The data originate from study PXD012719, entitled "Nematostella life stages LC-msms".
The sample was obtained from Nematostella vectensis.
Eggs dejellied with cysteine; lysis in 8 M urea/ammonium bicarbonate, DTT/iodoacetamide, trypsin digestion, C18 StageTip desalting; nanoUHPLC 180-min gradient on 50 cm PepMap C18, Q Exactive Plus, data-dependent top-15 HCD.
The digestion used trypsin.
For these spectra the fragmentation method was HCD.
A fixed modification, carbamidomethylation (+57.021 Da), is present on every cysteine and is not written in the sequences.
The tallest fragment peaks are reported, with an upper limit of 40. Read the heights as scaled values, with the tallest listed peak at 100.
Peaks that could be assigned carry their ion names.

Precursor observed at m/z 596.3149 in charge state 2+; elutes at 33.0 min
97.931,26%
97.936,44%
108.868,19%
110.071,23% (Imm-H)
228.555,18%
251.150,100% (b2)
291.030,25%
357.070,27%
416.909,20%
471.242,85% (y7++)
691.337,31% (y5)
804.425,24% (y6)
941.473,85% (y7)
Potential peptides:
  LHHIMKPCR [0.90]
Molecular formula: C51H86N18O11S2
Source protein: Ferritin (NEMVEDRAFT_v1g208427, A7S8I5)
Position in protein: 155-163
Protein's organism: Nematostella vectensis